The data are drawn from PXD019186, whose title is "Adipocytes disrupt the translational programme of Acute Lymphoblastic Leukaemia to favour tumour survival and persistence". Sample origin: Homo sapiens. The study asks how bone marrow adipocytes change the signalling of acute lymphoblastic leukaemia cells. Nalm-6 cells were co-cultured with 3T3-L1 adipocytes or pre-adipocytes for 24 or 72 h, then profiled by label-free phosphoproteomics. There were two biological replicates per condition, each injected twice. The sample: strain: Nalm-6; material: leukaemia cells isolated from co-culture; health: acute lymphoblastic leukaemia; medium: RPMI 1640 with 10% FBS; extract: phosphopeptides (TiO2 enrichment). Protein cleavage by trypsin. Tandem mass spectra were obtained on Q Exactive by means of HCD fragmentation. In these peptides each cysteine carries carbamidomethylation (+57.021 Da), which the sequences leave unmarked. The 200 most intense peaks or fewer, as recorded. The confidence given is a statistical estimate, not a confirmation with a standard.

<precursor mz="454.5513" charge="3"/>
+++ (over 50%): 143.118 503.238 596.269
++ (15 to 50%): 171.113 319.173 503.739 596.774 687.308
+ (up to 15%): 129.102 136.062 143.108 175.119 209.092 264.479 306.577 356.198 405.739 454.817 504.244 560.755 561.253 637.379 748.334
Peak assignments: 175.119: y(1), 319.173: y(3), 503.238: y(9)^2+, 560.755: y(10)^2+, 596.269: y(11)^2+, 171.113: b(2), 209.092: y(4)-NH3^2+, 143.118: a(2), 503.739: y(9)^2+ 13C, 504.244: y(9)^2+ 13C2, 561.253: y(10)^2+ 13C, 596.774: y(11)^2+ 13C
Hits:
1. AVADTRDQADGSR [confident]
Precursor mass error: -0.8 ppm; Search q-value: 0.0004; Measured neutral mass: 1360.632 Da; Residues whose order the peaks leave open: A1-V2, T5-D10, G11-S12